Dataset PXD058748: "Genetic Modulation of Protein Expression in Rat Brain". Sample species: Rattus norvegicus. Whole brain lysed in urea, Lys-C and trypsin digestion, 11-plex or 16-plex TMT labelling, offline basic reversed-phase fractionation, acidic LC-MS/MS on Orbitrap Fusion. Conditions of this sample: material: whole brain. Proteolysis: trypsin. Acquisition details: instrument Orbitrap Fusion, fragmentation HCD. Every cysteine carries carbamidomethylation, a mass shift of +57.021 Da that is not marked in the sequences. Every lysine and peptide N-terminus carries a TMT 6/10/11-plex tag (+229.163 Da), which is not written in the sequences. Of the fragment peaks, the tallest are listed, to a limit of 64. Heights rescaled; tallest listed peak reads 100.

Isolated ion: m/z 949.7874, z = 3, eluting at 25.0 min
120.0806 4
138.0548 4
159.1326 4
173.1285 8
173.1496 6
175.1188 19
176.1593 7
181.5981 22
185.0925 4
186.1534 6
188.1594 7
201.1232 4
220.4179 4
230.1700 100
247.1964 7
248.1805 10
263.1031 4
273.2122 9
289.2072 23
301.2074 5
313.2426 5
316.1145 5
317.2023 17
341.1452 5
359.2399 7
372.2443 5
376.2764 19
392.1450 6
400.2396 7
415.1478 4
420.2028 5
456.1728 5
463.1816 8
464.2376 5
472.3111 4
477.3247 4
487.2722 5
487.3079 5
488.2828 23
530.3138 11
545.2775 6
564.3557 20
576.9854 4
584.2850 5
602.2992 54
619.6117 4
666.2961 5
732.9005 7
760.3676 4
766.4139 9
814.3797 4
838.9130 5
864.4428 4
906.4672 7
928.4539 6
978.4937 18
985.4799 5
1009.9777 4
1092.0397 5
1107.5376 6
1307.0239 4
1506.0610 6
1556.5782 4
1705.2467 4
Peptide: SM(ox)SDPDQDFDKEPDSDSTK (confident, 99%)
Elemental formula: C110[13C]12H190N25[15N]3O47S
Precursor mass error: +1.1 ppm
Bond coverage: 10 of 18
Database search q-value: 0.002
Order taken from the database: S3-D4, P5-D10, P13-D14, S15-D16
Fragment ions:
120.0806 4 = immonium F
138.0548 4 = none
159.1326 4 = none
173.1285 8 = none
173.1496 6 = none
175.1188 19 = none
176.1593 7 = none
181.5981 22 = none
185.0925 4 = none
186.1534 6 = none
188.1594 7 = none
201.1232 4 = none
220.4179 4 = none
230.1700 100 = tag ion
247.1964 7 = none
248.1805 10 = none
263.1031 4 = none
273.2122 9 = none
289.2072 23 = a1
301.2074 5 = none
313.2426 5 = none
316.1145 5 = none
317.2023 17 = b1
341.1452 5 = PDQ internal
359.2399 7 = none
372.2443 5 = none
376.2764 19 = y1
392.1450 6 = none
400.2396 7 = b2-CH4SO
415.1478 4 = SDPD internal
420.2028 5 = none
456.1728 5 = DPDQ internal
463.1816 8 = none
464.2376 5 = b2
472.3111 4 = none
477.3247 4 = y2
487.2722 5 = b3-CH4SO
487.3079 5 = none
488.2828 23 = none
530.3138 11 = none
545.2775 6 = none
564.3557 20 = y3
576.9854 4 = none
584.2850 5 = none
602.2992 54 = b4-CH4SO
619.6117 4 = none
666.2961 5 = b4
732.9005 7 = y9^2
760.3676 4 = none
766.4139 9 = y5
814.3797 4 = b6-CH4SO
838.9130 5 = none
864.4428 4 = none
906.4672 7 = none
928.4539 6 = prec-CH4SO^3
978.4937 18 = y7
985.4799 5 = none
1009.9777 4 = none
1092.0397 5 = none
1107.5376 6 = y8
1307.0239 4 = none
1506.0610 6 = none
1556.5782 4 = none
1705.2467 4 = none